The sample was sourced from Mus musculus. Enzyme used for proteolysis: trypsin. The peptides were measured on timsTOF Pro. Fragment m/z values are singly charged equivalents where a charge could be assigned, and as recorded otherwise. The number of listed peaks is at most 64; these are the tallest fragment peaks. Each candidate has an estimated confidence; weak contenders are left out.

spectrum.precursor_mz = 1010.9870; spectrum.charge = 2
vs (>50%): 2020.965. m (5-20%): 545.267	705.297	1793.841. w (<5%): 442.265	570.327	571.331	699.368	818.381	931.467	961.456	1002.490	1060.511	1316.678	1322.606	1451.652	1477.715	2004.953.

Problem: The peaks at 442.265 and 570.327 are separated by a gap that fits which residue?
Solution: Taking the difference yields 128.062, in agreement with glutamine (Q), residue mass 128.059.

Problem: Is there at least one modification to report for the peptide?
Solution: Yes, hydroxyisobutyrylation on K3 and carbamidomethylation on C11.

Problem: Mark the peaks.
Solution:
y5: 545.267
y6 +C[Carbamidomethyl]: 705.297
y7 +L: 818.381
y8 +L: 931.467
y9 +E: 1060.511
y11 +DF: 1322.606
y12 +E: 1451.652
y14 +K[hydroxyisobutyryl]Q: 1793.841
b3 +NLK[hydroxyisobutyryl]: 442.265
b4 +Q: 570.327
b5 +E: 699.368
b7 +DF: 961.456
b10 +ELL: 1316.678
precursor: 2020.965

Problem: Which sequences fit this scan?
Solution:
#1 NLK[hydroxyisobutyryl]QEDFELLC[Carbamidomethyl]PDGTR: 0.90